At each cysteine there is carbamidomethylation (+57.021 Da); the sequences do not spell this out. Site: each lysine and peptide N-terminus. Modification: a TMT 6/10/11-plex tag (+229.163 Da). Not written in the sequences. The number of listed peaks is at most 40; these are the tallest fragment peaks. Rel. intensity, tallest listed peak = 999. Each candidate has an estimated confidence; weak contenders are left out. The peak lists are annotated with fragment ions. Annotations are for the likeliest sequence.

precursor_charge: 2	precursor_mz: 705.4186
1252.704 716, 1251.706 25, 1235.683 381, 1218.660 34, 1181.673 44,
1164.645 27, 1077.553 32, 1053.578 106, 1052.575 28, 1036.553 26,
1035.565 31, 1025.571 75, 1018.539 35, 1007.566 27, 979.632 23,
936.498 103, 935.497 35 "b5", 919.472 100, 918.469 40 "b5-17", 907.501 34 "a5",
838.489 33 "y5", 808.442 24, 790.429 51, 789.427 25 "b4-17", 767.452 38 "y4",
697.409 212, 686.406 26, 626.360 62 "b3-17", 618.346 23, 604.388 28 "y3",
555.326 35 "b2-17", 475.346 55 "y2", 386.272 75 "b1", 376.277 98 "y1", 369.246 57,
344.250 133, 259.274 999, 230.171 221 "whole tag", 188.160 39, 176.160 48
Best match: RWAYEVK
P(correct): 90%
PTMs: only the fixed ones; Precursor mass error: -0.4 ppm; Matched intensity: 19%; Bond coverage: 6 of 6; Protein match: Ornithine aminotransferase (rocD, P38021); Position in protein: 122-128; Organism: Bacillus subtilis; Precursor neutral mass: 1408.823 Da

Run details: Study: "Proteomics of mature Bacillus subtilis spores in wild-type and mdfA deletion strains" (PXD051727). The sample comes from Bacillus subtilis PY79. Sample details: strain: PY79; material: mature spores; extract: high pH reversed-phase peptide fraction; fraction: 6. For digestion, trypsin was used. Mass spectrometer: Orbitrap Fusion.